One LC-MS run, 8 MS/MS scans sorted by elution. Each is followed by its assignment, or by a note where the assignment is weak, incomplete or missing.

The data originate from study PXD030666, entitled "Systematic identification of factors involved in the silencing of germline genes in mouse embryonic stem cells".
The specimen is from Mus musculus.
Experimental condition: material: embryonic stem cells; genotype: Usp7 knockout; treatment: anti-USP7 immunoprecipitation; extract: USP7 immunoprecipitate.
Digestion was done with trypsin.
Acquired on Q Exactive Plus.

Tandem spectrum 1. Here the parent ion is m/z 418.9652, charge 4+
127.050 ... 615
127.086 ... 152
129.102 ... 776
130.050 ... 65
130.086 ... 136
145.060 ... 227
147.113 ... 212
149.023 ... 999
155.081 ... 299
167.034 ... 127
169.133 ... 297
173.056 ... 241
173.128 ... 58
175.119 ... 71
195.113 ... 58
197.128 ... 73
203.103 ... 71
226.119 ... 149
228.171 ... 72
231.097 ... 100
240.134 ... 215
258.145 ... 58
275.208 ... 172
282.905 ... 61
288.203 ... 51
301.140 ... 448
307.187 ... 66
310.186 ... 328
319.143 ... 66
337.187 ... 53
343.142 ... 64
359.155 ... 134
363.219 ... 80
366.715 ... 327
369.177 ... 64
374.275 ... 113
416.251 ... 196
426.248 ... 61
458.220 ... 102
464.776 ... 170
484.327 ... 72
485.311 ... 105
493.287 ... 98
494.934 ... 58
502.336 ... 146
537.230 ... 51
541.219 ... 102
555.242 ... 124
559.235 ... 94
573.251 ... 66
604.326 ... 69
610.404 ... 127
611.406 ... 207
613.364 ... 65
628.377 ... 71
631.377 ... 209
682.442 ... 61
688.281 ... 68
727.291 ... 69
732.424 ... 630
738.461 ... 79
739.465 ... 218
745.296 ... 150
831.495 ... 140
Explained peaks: 129.102: y1-H2O; 130.086: y1-NH3; 145.060: a2; 147.113: y1; 173.056: b2; 275.208: y2; 307.187: y5-H2O²⁺; 310.186: y8³⁺; 359.155: int TEQ; 366.715: y6²⁺; 374.275: y3; 416.251: y7²⁺; 464.776: y8²⁺; 484.327: y4-H2O; 485.311: y4-NH3; 493.287: y9²⁺; 502.336: y4; 541.219: b5-H2O; 559.235: b5; 613.364: y5-H2O; 631.377: y5; 688.281: b6; 727.291: b7-H2O; 732.424: y6; 745.296: b7; 831.495: y7
Proposed peptide: GDEKEEGPVTEQVKK (confidence 0.99)
Modified residues: none
Backbone bonds with an ion: 11 of 14
Protein's organism: Mus musculus
Neutral mass: 1671.832 Da
Order not fixed by the main ion series: G1-D2, E3-E5

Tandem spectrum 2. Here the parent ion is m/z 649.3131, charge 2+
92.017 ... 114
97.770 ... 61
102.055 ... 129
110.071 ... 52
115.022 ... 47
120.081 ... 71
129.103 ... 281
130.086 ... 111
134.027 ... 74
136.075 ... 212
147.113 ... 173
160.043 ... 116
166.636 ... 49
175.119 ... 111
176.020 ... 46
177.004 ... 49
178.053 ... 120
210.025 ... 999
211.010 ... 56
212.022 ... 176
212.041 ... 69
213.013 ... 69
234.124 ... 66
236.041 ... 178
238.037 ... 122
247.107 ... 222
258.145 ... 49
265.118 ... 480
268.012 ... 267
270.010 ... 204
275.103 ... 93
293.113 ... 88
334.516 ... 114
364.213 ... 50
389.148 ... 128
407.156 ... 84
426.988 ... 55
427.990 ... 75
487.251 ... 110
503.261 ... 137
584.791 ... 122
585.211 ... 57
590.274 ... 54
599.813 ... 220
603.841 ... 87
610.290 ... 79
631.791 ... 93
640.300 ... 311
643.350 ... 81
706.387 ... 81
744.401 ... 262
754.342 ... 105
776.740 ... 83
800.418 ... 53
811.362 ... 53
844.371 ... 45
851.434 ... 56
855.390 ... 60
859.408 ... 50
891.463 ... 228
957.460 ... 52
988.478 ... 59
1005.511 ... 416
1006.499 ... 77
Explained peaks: 102.055: a1; 120.081: imm. F; 129.103: y1-H2O; 130.086: y1-NH3; 136.075: imm. Y; 147.113: y1; 258.145: y2-H2O; 265.118: a2; 275.103: b2-H2O; 293.113: b2; 389.148: b3-H2O; 407.156: b3; 487.251: y4; 503.261: y8²⁺; 584.791: y9²⁺; 643.350: y5; 744.401: y6; 891.463: y7; 988.478: y8-NH3; 1005.511: y8
Proposed peptide: EYNFTRPNEK (confidence 0.99)
Modified residues: none
Backbone bonds with an ion: 7 of 9
Protein's organism: Mus musculus
Neutral mass: 1296.612 Da
Order not fixed by the main ion series: P7-E9

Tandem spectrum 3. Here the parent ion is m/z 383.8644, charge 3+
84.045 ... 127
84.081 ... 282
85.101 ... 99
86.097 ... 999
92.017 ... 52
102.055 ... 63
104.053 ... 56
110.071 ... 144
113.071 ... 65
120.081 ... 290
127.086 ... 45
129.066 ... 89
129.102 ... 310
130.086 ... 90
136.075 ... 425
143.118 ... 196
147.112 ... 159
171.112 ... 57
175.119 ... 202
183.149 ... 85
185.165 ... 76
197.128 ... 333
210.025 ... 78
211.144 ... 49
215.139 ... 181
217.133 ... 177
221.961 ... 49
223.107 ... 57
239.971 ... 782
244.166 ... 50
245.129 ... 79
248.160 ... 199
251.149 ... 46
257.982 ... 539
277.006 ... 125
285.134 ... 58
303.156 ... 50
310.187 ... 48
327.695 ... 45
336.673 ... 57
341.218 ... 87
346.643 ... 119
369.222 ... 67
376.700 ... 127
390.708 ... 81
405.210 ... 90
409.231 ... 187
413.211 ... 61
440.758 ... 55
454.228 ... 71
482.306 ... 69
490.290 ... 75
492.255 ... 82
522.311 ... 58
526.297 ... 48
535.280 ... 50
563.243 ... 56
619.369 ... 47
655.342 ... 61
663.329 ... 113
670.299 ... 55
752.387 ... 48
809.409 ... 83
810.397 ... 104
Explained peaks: 84.045: imm. E-H2O; 84.081: imm. K-NH3; 86.097: imm. L/I; 102.055: a1; 120.081: imm. F; 129.102: y1-H2O; 130.086: y1-NH3; 147.112: y1; 215.139: a2; 248.160: y2; 303.156: y8³⁺; 454.228: y8²⁺; 663.329: y6; 810.397: y7
Proposed peptide: ELPFGDKDTK (confidence 0.85)
Modified residues: none
Backbone bonds with an ion: 5 of 9
Protein's organism: Mus musculus
Neutral mass: 1148.571 Da
Order not fixed by the main ion series: E1-L2, G5-D8
Probable co-eluting peptide: AGLVGPELHEK, charge 3, m/z 383.88; its peaks: 129.066: b2; 341.218: b4; 413.211: y3; 526.297: y4; 655.342: y5; 752.387: y6; 809.409: y7

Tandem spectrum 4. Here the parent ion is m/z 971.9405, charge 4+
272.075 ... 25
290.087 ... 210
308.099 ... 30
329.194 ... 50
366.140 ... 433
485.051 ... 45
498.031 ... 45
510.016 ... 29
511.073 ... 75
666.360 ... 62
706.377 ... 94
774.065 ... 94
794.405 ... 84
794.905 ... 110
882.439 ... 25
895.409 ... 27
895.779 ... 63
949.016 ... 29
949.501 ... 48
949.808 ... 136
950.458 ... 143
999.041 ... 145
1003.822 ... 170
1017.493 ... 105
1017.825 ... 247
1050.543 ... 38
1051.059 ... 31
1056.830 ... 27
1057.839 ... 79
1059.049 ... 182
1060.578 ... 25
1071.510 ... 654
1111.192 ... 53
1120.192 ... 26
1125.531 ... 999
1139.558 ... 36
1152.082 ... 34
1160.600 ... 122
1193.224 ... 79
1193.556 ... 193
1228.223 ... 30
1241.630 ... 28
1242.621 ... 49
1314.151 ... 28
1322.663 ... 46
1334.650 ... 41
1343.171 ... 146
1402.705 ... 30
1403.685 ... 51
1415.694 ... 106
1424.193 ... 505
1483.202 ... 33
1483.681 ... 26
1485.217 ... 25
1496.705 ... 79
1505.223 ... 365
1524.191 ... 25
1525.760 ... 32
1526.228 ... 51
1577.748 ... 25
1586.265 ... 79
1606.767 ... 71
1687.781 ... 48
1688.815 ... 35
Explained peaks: nothing assigned
Proposed peptide: not identified
Neutral mass: 3883.733 Da

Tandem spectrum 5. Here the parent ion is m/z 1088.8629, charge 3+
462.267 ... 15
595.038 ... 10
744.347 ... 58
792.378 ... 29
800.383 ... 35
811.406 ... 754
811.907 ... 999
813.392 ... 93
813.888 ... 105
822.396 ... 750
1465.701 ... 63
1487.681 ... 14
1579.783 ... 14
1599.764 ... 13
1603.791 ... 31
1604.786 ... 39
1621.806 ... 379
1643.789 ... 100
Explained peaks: nothing assigned
Proposed peptide: none found
Neutral mass: 3263.567 Da

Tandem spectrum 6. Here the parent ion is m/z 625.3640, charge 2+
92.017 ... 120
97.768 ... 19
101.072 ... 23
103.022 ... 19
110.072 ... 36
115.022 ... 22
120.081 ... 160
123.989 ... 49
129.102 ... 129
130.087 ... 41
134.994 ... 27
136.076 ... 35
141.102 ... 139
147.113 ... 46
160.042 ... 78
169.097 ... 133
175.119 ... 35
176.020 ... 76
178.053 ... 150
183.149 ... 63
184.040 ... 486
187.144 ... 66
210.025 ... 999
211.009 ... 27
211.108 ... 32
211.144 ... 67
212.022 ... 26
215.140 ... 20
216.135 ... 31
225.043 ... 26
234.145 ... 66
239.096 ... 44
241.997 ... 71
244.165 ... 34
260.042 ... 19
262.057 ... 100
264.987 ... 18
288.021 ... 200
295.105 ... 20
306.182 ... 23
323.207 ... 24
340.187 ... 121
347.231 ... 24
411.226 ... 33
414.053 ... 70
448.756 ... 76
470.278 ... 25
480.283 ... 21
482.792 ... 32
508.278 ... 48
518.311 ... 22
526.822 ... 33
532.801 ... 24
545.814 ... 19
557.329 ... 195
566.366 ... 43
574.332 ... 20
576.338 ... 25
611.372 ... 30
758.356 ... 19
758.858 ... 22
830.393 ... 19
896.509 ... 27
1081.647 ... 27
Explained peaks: nothing assigned
Proposed peptide: no confident match
Neutral mass: 1248.713 Da

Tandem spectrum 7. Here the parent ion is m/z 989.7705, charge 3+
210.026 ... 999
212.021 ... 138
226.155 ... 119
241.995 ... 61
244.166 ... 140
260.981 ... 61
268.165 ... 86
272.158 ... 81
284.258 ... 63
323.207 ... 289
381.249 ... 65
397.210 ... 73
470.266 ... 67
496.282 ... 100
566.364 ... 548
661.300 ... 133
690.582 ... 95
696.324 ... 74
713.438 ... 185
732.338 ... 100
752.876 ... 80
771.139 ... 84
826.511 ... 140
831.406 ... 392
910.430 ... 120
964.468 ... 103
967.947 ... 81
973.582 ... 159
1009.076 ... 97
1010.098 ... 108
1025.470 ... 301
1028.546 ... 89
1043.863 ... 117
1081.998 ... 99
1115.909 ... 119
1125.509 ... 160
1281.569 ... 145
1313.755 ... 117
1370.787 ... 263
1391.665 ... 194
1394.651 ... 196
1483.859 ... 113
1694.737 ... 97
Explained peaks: 696.324: y14²⁺; 752.876: y15²⁺; 910.430: y17²⁺; 967.947: y18²⁺; 1025.470: y19²⁺; 1081.998: y20²⁺; 1125.509: y21²⁺; 1391.665: y14
Proposed peptide: LSENNC[+57.0215]SLDDWEIGAGHLSSSAFNSEK (confidence 0.90)
Modified residues: carbamidomethylation on C6
Backbone bonds with an ion: 7 of 26
Protein's organism: Mus musculus
Neutral mass: 2966.290 Da
Order not fixed by the main ion series: L1-C6, W11-E12, G14-K27

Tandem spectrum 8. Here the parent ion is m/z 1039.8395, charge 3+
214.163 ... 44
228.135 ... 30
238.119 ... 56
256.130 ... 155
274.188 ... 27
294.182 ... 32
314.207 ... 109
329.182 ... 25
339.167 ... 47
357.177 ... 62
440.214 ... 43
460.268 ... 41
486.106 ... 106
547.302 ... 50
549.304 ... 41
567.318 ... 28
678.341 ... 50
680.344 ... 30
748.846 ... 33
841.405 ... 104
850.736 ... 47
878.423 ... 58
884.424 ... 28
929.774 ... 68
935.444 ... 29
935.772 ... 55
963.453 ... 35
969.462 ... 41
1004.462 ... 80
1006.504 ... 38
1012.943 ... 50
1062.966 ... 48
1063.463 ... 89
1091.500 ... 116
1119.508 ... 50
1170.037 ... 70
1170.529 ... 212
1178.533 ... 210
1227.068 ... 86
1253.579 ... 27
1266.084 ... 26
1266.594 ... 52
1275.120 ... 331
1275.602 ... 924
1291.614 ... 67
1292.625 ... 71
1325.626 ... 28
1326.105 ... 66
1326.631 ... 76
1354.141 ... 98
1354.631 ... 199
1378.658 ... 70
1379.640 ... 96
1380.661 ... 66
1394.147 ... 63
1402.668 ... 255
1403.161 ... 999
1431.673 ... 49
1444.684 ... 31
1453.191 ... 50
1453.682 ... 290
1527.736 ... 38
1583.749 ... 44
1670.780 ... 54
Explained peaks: nothing assigned
Proposed peptide: no reliable match
Neutral mass: 3116.497 Da